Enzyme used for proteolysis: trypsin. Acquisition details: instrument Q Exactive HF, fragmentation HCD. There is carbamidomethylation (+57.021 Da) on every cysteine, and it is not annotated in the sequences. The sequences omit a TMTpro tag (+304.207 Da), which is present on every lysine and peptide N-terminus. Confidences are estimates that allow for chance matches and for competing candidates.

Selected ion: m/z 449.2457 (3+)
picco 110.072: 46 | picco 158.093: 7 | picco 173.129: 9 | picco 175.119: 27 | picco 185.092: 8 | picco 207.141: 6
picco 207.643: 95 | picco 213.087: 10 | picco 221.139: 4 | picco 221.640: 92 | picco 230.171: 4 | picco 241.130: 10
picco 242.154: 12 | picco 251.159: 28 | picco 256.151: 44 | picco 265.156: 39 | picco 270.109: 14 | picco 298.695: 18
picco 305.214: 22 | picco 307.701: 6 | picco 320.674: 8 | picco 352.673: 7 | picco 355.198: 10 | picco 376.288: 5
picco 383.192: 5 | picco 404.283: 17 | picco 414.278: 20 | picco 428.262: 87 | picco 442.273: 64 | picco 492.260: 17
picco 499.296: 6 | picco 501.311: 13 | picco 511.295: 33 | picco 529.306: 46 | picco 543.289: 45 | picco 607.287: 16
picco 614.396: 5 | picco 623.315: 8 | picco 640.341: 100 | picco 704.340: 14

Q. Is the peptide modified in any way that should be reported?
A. Yes. Mods: oxidation on M8.

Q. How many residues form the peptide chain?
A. Residues: 9.

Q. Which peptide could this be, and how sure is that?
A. HSLPDGLM(ox)R
Confidence: near certain, 99%
Runners-up: none

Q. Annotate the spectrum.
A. 175.119 y1 +R, 492.260 y4 +GLM(ox), 607.287 y5 +D, 704.340 y6 +P, 352.673 y6²⁺, 442.273 b1 +H, 221.640 b1²⁺, 529.306 b2 +S, 265.156 b2²⁺, 158.093 y1-NH3, 428.262 y4-CH4SO, 543.289 y5-CH4SO, 640.341 y6-CH4SO, 320.674 y6-CH4SO²⁺, 511.295 b2-H2O, 256.151 b2-H2O²⁺, 414.278 a1, 501.311 a2, 614.396 a3, 185.092 PD-CO internal, 213.087 PD internal, 270.109 PDG internal, 383.192 LPDG internal, 110.072 Imm-H, 305.214 intact tag

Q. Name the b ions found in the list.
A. b1 and b2.

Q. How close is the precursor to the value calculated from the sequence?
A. Theoretical m/z 449.2454; mass error +0.6 ppm.